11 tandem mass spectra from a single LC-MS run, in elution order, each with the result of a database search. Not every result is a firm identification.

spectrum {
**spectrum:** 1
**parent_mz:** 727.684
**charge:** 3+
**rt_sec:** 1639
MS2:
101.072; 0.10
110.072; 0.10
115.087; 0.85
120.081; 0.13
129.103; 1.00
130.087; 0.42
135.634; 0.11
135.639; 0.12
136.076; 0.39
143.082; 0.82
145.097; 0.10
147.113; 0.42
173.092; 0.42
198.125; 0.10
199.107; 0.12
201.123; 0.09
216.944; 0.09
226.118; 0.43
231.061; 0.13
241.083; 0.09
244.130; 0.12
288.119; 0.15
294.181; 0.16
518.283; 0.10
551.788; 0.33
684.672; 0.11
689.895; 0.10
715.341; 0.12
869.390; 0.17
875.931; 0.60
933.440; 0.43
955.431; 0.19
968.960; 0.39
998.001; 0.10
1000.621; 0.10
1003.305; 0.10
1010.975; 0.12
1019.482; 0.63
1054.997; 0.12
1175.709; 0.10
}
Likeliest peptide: AATADLEQYDRTRHEEFK selected as M+1
How sure: probable
Runners-up: none in contention
Monoisotopic mass: 2179.0294 Da
Backbone bonds with an ion: 8 of 17
Precursor neutral mass: 2180.030 Da (M+1 peak)
Order taken from the database: L6-D10, R11-E16
Fragment ions:
129.103,y1-H2O
115.087,a2
143.082,b2
1019.482,y16^2+
875.931,y13^2+
226.118,b3-H2O
933.440,y14^2+
130.087,y1-NH3
147.113,y1
173.092,AT internal
136.076,Y immonium
968.960,y15^2+
551.788,y8^2+
294.181,y2
288.119,TAD internal
120.081,F immonium
1054.997,y17^2+
1010.975,y16-NH3^2+
244.130,b3
145.097,AT-CO internal
101.072,Q immonium
110.072,H immonium

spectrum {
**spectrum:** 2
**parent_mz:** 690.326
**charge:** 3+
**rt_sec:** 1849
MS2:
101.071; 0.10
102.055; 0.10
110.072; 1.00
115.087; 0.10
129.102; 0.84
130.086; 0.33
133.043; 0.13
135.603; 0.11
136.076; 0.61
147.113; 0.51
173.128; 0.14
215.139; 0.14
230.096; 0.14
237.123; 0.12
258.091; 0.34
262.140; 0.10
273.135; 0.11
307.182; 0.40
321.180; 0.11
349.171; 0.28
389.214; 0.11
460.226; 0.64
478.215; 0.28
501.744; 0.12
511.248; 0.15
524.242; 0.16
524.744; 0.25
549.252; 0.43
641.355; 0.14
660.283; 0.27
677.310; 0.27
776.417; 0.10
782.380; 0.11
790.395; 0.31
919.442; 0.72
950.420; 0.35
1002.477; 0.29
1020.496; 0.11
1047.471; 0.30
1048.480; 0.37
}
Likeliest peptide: HYRAIYDTPC[+57.0215]IQAESDK selected as M+2
How sure: secure
Runners-up: none in contention
Monoisotopic mass: 2065.9527 Da
Backbone bonds with an ion: 11 of 16
Precursor neutral mass: 2067.956 Da (M+2 peak)
Order taken from the database: H1-I5, Y6-D7
Fragment ions:
110.072,H immonium
129.102,y1-H2O
919.442,b7
460.226,b7^2+
136.076,Y immonium
147.113,y1
549.252,y5
1048.480,y9 iso1
950.420,y8
258.091,PC[+57.0215] internal
130.086,y1-NH3
790.395,y7
1047.471,y9
1002.477,b8-H2O
349.171,y3
478.215,y4
660.283,y6-NH3
677.310,y6
524.744,y9^2+ iso1
524.242,y9^2+
230.096,PC[+57.0215]-CO internal
641.355,b5
133.043,C(cam) immonium
501.744,b8-H2O^2+
1020.496,b8
273.135,a2
321.180,b5^2+
101.071,Q immonium
102.055,E immonium
262.140,y2

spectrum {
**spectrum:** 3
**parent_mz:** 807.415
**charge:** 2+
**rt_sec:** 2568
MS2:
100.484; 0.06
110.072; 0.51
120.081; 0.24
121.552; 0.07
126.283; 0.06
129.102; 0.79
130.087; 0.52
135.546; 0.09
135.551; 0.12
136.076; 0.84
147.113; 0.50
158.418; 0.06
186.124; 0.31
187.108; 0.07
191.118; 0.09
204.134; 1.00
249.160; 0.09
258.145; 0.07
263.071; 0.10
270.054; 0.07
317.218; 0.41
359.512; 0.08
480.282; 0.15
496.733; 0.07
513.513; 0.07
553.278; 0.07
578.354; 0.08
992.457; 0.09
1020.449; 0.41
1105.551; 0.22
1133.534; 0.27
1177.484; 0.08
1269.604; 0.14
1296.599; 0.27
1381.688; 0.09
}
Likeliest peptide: TPQGREYGMIYLGK selected as M+1
How sure: probable
Runners-up: none in contention
Monoisotopic mass: 1611.8079 Da
Backbone bonds with an ion: 5 of 13
Precursor neutral mass: 1612.815 Da (M+1 peak)
Order taken from the database: T1-M9
Fragment ions:
204.134,y2
136.076,Y immonium
129.102,y1-H2O
130.087,y1-NH3
147.113,y1
1020.449,b9
317.218,y3
186.124,y2-H2O
1133.534,b10
1296.599,b11
1105.551,a10
480.282,y4
992.457,a9
187.108,y2-NH3

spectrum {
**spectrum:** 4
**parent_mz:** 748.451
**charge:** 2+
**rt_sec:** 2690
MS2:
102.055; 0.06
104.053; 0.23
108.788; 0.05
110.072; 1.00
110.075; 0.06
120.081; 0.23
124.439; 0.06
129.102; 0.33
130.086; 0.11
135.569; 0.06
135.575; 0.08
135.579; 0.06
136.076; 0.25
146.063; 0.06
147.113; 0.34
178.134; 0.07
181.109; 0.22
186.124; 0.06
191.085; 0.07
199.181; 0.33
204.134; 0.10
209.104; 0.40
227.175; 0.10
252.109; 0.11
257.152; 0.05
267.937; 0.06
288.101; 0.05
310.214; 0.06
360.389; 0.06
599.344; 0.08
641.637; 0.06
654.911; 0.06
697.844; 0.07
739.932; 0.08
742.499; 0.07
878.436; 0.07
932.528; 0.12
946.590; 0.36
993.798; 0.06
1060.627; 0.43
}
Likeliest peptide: ILAHNGFVGRLIGK selected as M+1
How sure: secure
Runners-up: none in contention
Monoisotopic mass: 1493.8831 Da
Backbone bonds with an ion: 7 of 13
Precursor neutral mass: 1494.887 Da (M+1 peak)
Order taken from the database: G6-F7, V8-I12
Fragment ions:
110.072,H immonium
1060.627,y10
209.104,AH internal
946.590,y9
147.113,y1
129.102,y1-H2O
199.181,a2
120.081,F immonium
181.109,AH-CO internal
130.086,y1-NH3
252.109,HN internal
204.134,y2
227.175,b2
599.344,y11^2+
742.499,y7
186.124,y2-H2O

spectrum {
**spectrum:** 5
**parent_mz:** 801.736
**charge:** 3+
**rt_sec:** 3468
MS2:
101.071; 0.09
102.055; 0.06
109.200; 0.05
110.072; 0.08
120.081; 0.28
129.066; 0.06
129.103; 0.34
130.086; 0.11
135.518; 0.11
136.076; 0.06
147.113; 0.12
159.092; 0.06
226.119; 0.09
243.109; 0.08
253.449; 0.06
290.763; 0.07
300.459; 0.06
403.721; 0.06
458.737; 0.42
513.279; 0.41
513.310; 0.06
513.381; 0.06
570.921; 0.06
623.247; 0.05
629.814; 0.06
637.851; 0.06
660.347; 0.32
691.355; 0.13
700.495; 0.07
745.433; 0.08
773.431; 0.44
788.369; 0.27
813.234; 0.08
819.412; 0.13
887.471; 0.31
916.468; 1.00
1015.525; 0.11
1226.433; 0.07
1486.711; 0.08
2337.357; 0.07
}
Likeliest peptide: RIQDFLNQNELDPQC[+57.0215]VERK selected as M+1
How sure: secure
Runners-up: none in contention
Monoisotopic mass: 2401.1808 Da
Backbone bonds with an ion: 10 of 18
Precursor neutral mass: 2402.186 Da (M+1 peak)
Order taken from the database: R1-D4, N9-E10, L11-D12, C15-R18
Fragment ions:
916.468,y7
773.431,b6
458.737,y7^2+
513.279,b4
129.103,y1-H2O
660.347,b5
887.471,b7
120.081,F immonium
691.355,y5
819.412,y6
147.113,y1
130.086,y1-NH3
1015.525,b8
101.071,Q immonium
226.119,PQ internal
243.109,NQ internal
745.433,a6
513.310,y4-H2O
629.814,b10^2+
102.055,E immonium

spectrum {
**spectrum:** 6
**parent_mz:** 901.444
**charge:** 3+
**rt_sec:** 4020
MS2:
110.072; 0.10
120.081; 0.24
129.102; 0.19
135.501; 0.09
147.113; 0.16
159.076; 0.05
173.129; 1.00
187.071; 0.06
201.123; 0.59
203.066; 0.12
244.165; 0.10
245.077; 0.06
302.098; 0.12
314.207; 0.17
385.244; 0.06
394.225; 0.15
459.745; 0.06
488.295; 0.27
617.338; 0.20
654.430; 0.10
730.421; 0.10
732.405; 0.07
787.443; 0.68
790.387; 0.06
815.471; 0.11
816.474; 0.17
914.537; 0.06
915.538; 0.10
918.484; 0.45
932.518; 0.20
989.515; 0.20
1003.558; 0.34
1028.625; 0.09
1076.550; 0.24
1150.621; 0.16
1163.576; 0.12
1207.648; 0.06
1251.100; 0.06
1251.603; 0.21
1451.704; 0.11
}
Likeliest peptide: TVLAIRYDAFGEDSSSAMGIENRAK selected as M+1
How sure: secure
Runners-up: none in contention
Monoisotopic mass: 2700.3177 Da
Backbone bonds with an ion: 18 of 24
Precursor neutral mass: 2701.310 Da (M+1 peak)
Order taken from the database: T1-V2, I5-R6, Y7-D8, E12-D13, N22-A24
Fragment ions:
173.129,a2
787.443,y7
201.123,b2
918.484,y8
1003.558,b9
488.295,y4
120.081,F immonium
1076.550,y10
1251.603,y23^2+ iso1
932.518,b8
617.338,y5
989.515,y9
129.102,y1-H2O
314.207,b3
1150.621,b10
147.113,y1
394.225,y7^2+
1163.576,y11
302.098,GED internal
203.066,DS internal
1451.704,b13
654.430,b6
730.421,y6
187.071,DA internal
1207.648,b11
1251.100,y23^2+
245.077,ED internal
385.244,b4
459.745,y8^2+
159.076,SA internal

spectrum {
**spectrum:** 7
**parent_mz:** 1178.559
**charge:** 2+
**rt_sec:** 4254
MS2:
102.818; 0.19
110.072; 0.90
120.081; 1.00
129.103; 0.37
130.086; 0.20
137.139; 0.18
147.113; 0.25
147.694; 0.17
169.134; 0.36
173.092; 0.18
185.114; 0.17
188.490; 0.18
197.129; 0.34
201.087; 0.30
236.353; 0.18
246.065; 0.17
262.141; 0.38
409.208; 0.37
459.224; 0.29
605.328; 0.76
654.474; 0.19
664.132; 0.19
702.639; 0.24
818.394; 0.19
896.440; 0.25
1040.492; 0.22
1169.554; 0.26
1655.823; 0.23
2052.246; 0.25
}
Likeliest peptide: EAFTDHGEEFAGRGVFPVFDK selected as M+1
How sure: probable
Runners-up: none in contention
Monoisotopic mass: 2354.0968 Da
Backbone bonds with an ion: 6 of 20
Precursor neutral mass: 2355.103 Da (M+1 peak)
Order taken from the database: E1-A2, F3-D5, H6-F16, P17-V18
Fragment ions:
120.081,F immonium
110.072,H immonium
605.328,y5
262.141,y2
129.103,y1-H2O
409.208,y3
169.134,PV-CO internal
197.129,PV internal
201.087,b2
459.224,PVFD internal
1169.554,precursor-NH3^2+
896.440,y16^2+
147.113,y1
130.086,y1-NH3
173.092,a2

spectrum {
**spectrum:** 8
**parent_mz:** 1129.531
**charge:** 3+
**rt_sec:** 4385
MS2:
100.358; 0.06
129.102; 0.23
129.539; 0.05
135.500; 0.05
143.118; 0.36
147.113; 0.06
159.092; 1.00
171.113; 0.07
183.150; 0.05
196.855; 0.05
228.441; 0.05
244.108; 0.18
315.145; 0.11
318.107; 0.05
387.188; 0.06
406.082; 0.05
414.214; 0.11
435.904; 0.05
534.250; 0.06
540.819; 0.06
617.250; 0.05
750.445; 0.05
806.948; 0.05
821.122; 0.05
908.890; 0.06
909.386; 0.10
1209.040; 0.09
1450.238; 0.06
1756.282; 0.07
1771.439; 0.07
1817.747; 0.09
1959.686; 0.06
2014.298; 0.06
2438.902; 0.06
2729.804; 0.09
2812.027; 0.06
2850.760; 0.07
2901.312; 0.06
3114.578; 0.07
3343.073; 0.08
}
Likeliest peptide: AVWGASGELVC[+57.0215]TKPIPC[+57.0215]QPTHFWNDENGSK selected as M+1
How sure: outside chance
Runners-up: AVWGASGELVC[+57.0215]TKPIPC[+57.0215]QPTHFWN[+0.9840]DENGSK - outside chance
Precursor neutral mass: 3385.571 Da (M+1 peak)
Fragment ions, assuming the first:
159.092,W immonium
143.118,a2
129.102,y1-H2O
244.108,WG internal
414.214,b4
315.145,WGA internal
909.386,y15^2+ iso1
171.113,b2
2901.312,y25
147.113,y1
908.890,y15^2+
387.188,SGEL internal
534.250,y5

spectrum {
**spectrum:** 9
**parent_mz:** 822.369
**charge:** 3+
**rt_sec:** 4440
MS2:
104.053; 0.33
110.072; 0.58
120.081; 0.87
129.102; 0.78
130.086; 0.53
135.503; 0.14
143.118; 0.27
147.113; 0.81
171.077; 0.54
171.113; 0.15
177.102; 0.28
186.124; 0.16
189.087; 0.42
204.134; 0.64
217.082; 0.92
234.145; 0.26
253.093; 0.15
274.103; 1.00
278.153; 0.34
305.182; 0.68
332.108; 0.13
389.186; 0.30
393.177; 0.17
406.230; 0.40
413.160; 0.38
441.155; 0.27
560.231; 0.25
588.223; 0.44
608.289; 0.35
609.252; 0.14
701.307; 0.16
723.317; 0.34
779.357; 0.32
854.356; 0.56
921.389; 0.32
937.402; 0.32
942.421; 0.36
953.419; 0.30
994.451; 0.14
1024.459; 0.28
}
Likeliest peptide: TDGFGIDTC[+57.0215]RSMVAVMDSDTTGK selected as M+1
How sure: secure
Runners-up: none in contention
Monoisotopic mass: 2463.0716 Da
Backbone bonds with an ion: 12 of 22
Precursor neutral mass: 2464.085 Da (M+1 peak)
Order taken from the database: T1-D2, F4-I6, D7-V13, S18-D19
Fragment ions:
274.103,b3
217.082,b2
120.081,F immonium
147.113,y1
129.102,y1-H2O
305.182,y3
204.134,y2
854.356,y8
130.086,y1-NH3
189.087,a2
406.230,y4
608.289,y6
723.317,y7
104.053,M immonium
937.402,y17^2+
953.419,y9
389.186,SMVA internal
1024.459,y10
143.118,GI-CO internal
186.124,y2-H2O
171.113,GI internal

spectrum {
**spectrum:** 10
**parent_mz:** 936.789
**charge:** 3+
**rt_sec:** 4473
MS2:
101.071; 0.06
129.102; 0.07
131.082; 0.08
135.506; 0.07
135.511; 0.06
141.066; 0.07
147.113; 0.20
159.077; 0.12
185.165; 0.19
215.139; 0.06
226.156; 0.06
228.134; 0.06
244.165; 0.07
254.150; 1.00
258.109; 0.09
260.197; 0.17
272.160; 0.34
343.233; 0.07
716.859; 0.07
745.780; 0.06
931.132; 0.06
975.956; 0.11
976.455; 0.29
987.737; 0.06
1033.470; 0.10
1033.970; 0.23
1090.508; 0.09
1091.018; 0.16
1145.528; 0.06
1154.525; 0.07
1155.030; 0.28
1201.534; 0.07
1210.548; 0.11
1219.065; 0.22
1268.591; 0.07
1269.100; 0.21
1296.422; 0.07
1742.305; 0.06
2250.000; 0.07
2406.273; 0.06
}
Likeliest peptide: GTLVQELDFENEGRNAERC[+57.0215]AQ[+0.9840]ELK selected as M+1
How sure: uncertain
Runners-up: GTLVQELDFENEGRN[+0.9840]AERC[+57.0215]AQELK selected as M+1 - outside chance
Precursor neutral mass: 2807.345 Da (M+1 peak)
Fragment ions, assuming the first:
254.150,b3-H2O
272.160,b3
976.455,y16^2+
1155.030,y19^2+
1033.970,y17^2+
1219.065,y20^2+
1269.100,y21^2+ iso1
147.113,y1
260.197,y2
1091.018,y18^2+ iso1
159.077,b2
1210.548,y20-NH3^2+
1090.508,y18^2+
258.109,QE internal
131.082,a2
141.066,b2-H2O
244.165,a3
1201.534,b21-NH3^2+
1268.591,y21^2+
129.102,y1-H2O
716.859,y12^2+
215.139,TL internal
1145.528,b20^2+
101.071,Q immonium
228.134,VQ internal

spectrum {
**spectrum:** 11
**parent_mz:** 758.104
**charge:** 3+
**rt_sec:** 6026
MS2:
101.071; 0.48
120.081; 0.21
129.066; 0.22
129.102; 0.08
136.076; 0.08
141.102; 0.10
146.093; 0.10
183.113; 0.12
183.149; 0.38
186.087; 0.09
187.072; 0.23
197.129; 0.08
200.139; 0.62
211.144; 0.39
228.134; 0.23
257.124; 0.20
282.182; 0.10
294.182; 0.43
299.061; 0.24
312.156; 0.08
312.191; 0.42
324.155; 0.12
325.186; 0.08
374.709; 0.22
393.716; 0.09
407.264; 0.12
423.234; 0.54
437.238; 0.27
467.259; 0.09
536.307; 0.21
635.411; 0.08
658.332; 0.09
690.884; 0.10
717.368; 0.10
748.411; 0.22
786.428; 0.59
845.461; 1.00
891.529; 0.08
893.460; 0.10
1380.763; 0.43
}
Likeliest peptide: AGQPLPLTLPPELVPPSFRGGK selected as M+1
How sure: probable
Runners-up: none in contention
Monoisotopic mass: 2270.2787 Da
Backbone bonds with an ion: 6 of 21
Precursor neutral mass: 2271.290 Da (M+1 peak)
Order taken from the database: A1-G2, P4-L5, P6-L9, P10-V14, P16-K22
Fragment ions:
845.461,y8
423.234,y8^2+
101.071,a2
1380.763,y13
294.182,VPP internal
312.191,PLT internal
211.144,PL internal
183.149,PL-CO internal
437.238,LPPE internal
129.066,b2
748.411,y7
374.709,y7^2+
120.081,F immonium
536.307,PPELV internal
257.124,b3
324.155,PPE internal
407.264,LVPP internal
690.884,y13^2+
467.259,b5
186.087,GQ internal
635.411,PLPLTL internal
197.129,VP internal
891.529,b9
129.102,y1-H2O

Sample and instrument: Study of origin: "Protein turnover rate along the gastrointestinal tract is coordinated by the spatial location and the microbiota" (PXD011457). The biological source of the sample is Mus musculus. Sample conditions: fraction: SAX fraction pH 3. The proteins had been digested by trypsin. Note that fragmentation was by HCD.